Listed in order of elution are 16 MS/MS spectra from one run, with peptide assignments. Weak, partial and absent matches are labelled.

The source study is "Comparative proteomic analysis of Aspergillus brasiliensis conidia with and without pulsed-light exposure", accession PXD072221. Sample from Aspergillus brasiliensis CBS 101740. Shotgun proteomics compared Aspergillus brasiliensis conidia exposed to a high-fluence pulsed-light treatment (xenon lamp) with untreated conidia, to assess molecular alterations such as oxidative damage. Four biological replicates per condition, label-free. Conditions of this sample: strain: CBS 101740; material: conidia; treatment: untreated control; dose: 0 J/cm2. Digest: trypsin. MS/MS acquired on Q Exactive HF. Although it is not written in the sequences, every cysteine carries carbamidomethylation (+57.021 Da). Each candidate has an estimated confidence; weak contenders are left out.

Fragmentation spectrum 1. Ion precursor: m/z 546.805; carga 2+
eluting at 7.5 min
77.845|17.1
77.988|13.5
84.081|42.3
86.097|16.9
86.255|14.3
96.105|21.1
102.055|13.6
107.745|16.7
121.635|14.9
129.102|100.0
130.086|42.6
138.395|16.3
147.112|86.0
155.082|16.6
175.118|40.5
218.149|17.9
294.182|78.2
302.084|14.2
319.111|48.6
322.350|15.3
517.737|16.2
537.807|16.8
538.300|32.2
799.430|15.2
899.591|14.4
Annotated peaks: no ion series assigned
First choice: no confident match

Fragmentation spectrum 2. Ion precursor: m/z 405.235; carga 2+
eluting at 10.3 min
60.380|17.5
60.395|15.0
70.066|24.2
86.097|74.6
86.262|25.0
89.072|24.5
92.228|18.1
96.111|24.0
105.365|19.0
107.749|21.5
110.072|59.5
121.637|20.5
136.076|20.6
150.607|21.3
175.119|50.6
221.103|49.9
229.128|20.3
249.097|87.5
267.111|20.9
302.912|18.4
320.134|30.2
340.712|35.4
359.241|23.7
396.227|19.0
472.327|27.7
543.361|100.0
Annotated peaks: {"175.12": "y1 +R", "359.24": "y3 +LA", "472.33": "y4 +L", "543.36": "y5 +A", "340.71": "y6²⁺ +H", "267.11": "b2 +EH", "229.13": "y2-NH3", "249.10": "b2-H2O", "320.13": "b3-H2O", "396.23": "precursor-H2O²⁺", "86.10": "imm L/I", "110.07": "imm H"}
First choice: EHALLAR
ID confidence: probable, 95%
Monoisotopic mass: 808.4555 Da
Bond coverage: 5 of 6

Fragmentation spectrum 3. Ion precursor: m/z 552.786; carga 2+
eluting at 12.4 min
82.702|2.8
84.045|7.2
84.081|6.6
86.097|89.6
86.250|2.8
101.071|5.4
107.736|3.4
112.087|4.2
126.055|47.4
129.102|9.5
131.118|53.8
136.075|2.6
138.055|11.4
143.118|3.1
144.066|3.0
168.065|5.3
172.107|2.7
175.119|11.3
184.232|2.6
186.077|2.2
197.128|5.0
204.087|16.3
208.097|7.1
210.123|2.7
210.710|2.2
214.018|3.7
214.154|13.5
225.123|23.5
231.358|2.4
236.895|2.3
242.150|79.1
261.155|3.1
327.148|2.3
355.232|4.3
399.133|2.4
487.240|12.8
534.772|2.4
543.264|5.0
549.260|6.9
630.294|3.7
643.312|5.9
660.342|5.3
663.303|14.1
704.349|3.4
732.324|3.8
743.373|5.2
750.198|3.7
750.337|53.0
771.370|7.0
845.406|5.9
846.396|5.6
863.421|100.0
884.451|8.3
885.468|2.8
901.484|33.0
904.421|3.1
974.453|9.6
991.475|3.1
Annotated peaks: no ion series assigned
First choice: unidentified

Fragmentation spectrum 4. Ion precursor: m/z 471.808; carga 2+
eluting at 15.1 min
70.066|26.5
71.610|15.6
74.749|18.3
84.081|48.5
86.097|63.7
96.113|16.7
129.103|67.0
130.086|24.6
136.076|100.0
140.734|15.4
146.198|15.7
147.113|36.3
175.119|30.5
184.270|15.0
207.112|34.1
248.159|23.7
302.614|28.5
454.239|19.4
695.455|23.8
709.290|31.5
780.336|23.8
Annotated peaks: no ion series assigned
First choice: unidentified

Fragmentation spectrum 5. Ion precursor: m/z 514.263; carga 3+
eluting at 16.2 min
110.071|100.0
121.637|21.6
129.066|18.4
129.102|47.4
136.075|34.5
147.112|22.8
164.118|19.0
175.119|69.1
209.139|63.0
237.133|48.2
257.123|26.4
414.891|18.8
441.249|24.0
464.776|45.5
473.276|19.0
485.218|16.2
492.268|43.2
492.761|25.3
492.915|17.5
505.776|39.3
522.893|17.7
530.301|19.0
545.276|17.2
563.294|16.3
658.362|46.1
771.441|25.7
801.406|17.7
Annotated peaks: no ion series assigned
First choice: no reliable match

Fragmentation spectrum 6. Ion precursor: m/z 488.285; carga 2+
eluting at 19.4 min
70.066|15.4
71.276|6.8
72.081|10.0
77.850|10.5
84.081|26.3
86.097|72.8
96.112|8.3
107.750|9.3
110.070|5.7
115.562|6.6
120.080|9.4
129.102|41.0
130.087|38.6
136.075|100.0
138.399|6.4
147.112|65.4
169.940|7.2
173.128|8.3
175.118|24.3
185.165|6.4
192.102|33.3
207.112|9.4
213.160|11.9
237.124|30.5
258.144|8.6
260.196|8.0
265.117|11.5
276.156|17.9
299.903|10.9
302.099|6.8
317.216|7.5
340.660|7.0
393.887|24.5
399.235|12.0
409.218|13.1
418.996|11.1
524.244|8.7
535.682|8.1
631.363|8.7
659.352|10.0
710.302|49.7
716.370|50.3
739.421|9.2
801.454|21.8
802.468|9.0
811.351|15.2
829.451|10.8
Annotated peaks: {"147.11": "y1 +K", "260.20": "y2 +I", "317.22": "y3 +G", "399.24": "b3 +RLE", "659.35": "b5 +PY", "716.37": "b6 +G", "829.45": "b7 +I", "129.10": "y1-H2O", "130.09": "y1-NH3", "801.45": "y7-H2O", "70.07": "imm P", "84.08": "imm K-NH3", "86.10": "imm L/I", "136.08": "imm Y"}
First choice: RLEPYGIK
ID confidence: possible, 55%

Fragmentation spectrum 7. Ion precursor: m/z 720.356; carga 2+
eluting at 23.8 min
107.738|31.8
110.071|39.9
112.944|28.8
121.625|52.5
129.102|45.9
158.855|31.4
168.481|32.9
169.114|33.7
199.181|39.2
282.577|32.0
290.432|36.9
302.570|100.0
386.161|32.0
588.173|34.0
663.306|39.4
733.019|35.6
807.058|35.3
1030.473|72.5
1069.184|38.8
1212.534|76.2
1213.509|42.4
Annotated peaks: no ion series assigned
First choice: no peptide assigned

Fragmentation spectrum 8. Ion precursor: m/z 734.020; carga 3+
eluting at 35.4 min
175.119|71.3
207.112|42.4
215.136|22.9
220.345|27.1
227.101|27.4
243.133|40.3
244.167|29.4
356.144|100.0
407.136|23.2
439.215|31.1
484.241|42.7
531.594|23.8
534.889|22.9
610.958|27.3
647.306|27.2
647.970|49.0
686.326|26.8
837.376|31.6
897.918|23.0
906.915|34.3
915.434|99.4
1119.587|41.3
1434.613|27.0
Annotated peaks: no ion series assigned
First choice: unidentified

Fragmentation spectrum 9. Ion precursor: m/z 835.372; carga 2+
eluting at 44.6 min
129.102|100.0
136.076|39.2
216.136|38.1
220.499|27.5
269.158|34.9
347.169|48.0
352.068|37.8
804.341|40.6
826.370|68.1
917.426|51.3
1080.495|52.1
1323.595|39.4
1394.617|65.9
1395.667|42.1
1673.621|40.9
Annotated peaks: {"804.34": "y7", "917.43": "y8 +L", "1080.50": "y9 +Y", "1323.60": "y11 +QD", "1394.62": "y12 +A", "347.17": "b3 +QFA", "826.37": "precursor-H2O²⁺", "136.08": "imm Y"}
First choice: QFAQDYLDESPNSR
ID confidence: probable, 85%
Monoisotopic mass: 1668.7380 Da
Bond coverage: 5 of 13

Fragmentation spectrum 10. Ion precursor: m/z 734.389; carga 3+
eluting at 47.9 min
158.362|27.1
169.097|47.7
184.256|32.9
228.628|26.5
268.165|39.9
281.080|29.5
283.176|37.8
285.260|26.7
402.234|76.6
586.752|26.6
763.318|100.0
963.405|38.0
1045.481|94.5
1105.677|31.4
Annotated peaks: {"402.23": "y4", "763.32": "b6", "1045.48": "b9 +PGK", "169.10": "int(AP)", "268.17": "int(PAV)", "283.18": "int(PGK)"}
First choice: CDRPYAPGKPAVLFNIPTGK
ID confidence: possible, 60%

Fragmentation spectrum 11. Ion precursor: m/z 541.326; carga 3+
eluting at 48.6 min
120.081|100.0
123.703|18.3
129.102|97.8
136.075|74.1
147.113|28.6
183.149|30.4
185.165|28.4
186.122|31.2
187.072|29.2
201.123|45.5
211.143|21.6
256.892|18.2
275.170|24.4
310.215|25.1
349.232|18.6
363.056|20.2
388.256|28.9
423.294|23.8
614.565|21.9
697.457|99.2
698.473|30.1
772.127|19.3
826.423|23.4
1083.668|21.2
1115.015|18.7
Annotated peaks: {"147.11": "y1 +K", "275.17": "y3 +AG", "388.26": "y4 +I", "697.46": "y7 +PLV", "349.23": "y7²⁺", "129.10": "y1-H2O", "186.12": "y2-H2O", "423.29": "int(PLVI)"}
First choice: TKQSGPLNVPLVIAGK
ID confidence: probable, 90%
Monoisotopic mass: 1620.9563 Da
Bond coverage: 4 of 15

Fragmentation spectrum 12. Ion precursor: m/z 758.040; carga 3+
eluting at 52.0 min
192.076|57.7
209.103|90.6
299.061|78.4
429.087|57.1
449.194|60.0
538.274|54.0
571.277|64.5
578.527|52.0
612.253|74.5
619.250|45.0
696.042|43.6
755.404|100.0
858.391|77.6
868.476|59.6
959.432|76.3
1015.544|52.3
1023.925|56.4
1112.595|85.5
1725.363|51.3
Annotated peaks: no ion series assigned
First choice: unassigned

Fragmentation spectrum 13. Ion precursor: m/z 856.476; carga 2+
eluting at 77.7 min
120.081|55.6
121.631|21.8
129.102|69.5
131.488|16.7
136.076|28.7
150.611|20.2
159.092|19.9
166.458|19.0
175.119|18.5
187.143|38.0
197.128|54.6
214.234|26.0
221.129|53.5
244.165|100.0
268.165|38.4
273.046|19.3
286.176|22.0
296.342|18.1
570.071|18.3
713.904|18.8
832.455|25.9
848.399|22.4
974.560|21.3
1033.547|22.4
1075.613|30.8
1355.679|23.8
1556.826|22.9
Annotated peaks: no ion series assigned
First choice: no confident match

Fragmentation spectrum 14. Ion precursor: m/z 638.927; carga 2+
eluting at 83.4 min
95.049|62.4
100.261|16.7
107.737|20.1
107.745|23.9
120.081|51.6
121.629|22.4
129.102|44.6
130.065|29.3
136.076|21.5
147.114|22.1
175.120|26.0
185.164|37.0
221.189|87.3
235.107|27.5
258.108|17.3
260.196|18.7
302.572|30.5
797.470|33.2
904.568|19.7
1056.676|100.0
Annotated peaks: no ion series assigned
First choice: no peptide assigned

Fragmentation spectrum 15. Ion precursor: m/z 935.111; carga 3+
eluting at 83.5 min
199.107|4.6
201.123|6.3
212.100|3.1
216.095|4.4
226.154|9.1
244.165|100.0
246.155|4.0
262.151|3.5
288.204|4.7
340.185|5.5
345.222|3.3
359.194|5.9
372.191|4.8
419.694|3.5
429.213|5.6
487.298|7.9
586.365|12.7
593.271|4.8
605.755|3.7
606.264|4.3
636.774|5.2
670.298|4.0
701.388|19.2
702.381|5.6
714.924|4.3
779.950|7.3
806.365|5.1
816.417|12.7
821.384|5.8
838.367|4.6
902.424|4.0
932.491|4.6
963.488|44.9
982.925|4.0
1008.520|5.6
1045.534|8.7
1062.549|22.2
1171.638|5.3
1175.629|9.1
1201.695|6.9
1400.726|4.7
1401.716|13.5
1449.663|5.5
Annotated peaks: no ion series assigned
First choice: not identified

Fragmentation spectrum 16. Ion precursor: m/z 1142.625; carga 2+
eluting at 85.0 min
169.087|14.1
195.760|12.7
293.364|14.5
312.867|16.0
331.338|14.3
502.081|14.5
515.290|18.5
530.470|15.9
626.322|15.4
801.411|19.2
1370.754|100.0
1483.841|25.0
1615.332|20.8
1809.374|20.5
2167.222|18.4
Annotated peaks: {"1370.75": "y12", "1483.84": "y13 +I", "801.41": "b9"}
First choice: FPARGGTGGIWIAVADTLPKEK
ID confidence: unlikely, 35%